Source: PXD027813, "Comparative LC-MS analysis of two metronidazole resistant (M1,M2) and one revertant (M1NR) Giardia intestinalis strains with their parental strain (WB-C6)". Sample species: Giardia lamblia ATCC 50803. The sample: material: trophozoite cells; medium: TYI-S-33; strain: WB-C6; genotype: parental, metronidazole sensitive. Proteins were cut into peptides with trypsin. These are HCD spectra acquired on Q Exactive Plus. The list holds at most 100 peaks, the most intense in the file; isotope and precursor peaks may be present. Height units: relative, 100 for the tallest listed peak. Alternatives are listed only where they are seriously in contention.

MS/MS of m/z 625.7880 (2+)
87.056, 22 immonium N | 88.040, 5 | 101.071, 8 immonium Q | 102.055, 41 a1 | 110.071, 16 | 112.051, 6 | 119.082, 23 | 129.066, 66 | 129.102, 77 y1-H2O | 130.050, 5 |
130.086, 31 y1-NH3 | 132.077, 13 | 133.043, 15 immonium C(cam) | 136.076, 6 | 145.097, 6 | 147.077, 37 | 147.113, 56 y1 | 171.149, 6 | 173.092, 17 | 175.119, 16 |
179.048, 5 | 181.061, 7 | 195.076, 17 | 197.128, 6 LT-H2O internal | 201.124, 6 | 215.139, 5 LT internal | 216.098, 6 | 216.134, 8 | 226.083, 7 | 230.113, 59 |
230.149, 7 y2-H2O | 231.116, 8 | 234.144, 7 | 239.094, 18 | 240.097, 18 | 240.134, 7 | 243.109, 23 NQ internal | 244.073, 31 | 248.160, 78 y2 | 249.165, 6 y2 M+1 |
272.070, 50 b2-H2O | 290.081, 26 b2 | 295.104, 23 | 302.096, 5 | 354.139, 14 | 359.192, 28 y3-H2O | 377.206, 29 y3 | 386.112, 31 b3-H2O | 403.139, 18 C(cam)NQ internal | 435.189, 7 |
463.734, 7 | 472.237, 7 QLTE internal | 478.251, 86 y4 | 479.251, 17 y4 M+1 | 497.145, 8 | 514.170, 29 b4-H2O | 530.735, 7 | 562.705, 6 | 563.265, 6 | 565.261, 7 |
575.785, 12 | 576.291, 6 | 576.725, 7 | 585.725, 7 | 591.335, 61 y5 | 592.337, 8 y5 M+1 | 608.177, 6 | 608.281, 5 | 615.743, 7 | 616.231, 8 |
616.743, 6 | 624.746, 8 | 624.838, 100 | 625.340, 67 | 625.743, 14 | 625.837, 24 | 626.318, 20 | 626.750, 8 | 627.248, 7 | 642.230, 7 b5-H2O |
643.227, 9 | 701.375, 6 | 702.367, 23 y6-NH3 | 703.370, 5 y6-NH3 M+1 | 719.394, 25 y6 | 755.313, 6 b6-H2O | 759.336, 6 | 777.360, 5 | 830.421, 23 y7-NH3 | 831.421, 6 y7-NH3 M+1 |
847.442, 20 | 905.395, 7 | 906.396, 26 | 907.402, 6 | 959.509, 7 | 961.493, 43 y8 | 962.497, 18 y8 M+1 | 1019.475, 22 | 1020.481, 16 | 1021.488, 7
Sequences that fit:
* EC(cam)NQQLTETK: confident
PTMs: carbamidomethylation on C2 | Formula: C49H83N15O21S | Species: Giardia intestinalis